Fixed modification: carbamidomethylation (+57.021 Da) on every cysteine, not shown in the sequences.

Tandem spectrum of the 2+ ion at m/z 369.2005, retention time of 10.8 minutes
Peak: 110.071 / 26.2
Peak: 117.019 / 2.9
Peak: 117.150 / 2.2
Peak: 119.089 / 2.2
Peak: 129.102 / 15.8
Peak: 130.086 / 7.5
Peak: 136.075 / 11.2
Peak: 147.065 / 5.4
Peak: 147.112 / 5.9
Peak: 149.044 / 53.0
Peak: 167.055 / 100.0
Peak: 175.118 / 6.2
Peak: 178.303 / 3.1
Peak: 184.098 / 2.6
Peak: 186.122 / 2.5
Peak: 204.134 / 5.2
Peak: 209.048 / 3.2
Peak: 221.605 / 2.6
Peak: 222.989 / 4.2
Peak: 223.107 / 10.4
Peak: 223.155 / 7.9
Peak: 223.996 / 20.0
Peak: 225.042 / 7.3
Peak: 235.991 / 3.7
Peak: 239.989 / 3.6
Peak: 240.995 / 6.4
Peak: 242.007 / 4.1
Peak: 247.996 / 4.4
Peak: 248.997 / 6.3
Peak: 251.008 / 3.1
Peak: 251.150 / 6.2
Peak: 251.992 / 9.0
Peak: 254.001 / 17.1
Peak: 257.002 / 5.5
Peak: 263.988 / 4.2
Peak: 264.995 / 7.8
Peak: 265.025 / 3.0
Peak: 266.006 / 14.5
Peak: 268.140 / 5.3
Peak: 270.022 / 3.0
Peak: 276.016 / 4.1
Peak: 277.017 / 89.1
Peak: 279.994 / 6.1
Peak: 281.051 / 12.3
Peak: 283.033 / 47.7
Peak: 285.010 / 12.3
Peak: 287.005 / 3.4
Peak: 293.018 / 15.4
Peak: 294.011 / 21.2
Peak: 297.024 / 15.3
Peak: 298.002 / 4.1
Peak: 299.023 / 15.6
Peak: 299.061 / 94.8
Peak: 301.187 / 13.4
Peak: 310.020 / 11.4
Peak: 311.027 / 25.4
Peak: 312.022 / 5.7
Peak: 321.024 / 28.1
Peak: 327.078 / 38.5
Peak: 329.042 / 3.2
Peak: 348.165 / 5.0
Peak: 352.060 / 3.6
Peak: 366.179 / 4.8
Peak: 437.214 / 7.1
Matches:
- HLDAPGK [90%]
Cleavages seen: 5 of 6 | Order not fixed by the main ion series: H1-L2
Ions assigned: H immonium at 110.07, y1-18 at 129.10, y3 at 301.19, a2 at 223.16, y1-17 at 130.09, b4 at 437.21, b2 at 251.15, y1 at 147.11, y2 at 204.13, b3-18 at 348.17, b3 at 366.18, y2-18 at 186.12

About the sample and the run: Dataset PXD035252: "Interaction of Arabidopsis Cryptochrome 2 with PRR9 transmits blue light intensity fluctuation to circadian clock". The sample was sourced from Arabidopsis thaliana. Two-week-old PRR9:PRR9-GFP seedlings, 5 h blue light; GFP-Trap immunoprecipitation, on-bead trypsin digestion; 20 cm EASY-Spray C18 nanoLC, 75 min gradient; Orbitrap Fusion Lumos DDA with HCD; Proteome Discoverer 2.4 with phosphorylation as variable modification. Sample conditions: genotype: PRR9:PRR9-GFP transgenic; material: seedlings; treatment: blue light 40 µmol m-2 s-1; time: 5 h blue light from ZT0 (ZT5); medium: MS medium with 3% sucrose; extract: GFP-Trap immunoprecipitation of PRR9-GFP, on-bead trypsin digest. enzyme=trypsin. Spectra from Orbitrap Fusion Lumos, fragmentation method HCD.